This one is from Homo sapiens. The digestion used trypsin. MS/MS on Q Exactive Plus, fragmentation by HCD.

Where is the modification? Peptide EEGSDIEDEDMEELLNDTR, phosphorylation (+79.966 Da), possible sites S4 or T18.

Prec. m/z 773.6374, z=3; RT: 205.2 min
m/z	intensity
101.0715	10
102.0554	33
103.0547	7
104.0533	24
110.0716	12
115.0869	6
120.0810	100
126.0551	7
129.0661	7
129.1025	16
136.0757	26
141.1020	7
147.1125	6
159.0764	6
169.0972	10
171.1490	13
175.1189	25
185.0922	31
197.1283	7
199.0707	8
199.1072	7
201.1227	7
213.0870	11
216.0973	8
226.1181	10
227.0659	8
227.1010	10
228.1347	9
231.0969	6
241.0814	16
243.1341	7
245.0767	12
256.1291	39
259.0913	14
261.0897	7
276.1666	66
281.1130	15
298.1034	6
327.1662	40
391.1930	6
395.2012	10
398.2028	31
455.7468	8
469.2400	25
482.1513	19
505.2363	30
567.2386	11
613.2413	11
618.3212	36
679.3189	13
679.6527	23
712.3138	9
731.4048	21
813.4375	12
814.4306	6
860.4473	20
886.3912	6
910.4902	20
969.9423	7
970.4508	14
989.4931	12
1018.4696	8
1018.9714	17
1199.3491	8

The site is S4: EEGS[+79.9663]DIEDEDMEELLNDTR. Checked against y2 at 276.1666, y4 at 505.2363 and y5 at 618.3212: S4 fits, no fit for T18.

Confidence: 99%
Peak assignments: y2 (276.1666), y5 (618.3212), a1 (102.0554), y4 (505.2363), y1 (175.1189), imm(M) (104.0533), y6 (731.4048), y7 (860.4473), b2-H2O (241.0814), b2 (259.0913), y8 (989.4931), b6-H3PO4 (613.2413), b3-H2O (298.1034), y3 (391.1930), a2 (231.0969)